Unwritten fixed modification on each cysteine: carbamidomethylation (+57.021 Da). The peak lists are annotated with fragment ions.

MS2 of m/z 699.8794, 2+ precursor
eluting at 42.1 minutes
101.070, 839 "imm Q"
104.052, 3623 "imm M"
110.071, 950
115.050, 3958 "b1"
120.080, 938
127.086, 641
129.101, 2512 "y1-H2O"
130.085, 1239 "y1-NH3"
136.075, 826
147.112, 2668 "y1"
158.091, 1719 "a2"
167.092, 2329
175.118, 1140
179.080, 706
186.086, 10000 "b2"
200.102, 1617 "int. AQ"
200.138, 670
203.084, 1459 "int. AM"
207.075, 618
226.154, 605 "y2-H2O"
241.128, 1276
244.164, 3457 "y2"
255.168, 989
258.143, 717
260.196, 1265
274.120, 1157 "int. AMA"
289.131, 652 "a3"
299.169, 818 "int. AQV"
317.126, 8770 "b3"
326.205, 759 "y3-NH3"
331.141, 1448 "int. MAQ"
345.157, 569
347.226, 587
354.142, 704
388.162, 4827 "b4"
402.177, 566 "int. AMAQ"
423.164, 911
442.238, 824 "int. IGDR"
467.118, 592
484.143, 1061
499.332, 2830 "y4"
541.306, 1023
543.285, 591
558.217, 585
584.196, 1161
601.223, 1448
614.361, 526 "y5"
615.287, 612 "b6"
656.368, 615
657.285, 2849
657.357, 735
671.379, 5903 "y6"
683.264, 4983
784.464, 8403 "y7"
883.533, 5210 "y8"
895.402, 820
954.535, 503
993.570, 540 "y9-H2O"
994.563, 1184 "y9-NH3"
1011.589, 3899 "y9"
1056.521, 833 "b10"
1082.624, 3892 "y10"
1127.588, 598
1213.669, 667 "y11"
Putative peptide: [Carbamyl]-AAMAQVIGDRVPK
Probability: 0.99
Other possibilities: nothing close
PTMs: carbamylation on the N-terminus | Molecular formula: C59H103N19O18S | Monoisotopic mass: 1397.7449 Da | Backbone bonds with an ion: 12 of 12 | Residues whose order the peaks leave open: none

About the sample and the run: Source organism: Homo sapiens. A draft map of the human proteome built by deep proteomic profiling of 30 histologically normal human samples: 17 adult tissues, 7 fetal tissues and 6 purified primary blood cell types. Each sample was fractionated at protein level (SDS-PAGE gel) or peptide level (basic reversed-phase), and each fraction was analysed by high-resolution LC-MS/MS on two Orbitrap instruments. Sample details: clinical group: histologically normal; time: adult; material: CD4+ T cells; extract: basic reversed-phase peptide fractionation; method: basic reversed-phase fractionation, LTQ Orbitrap Velos; fraction: 10. Proteolysis was carried out with trypsin. Precursor fragmentation: HCD.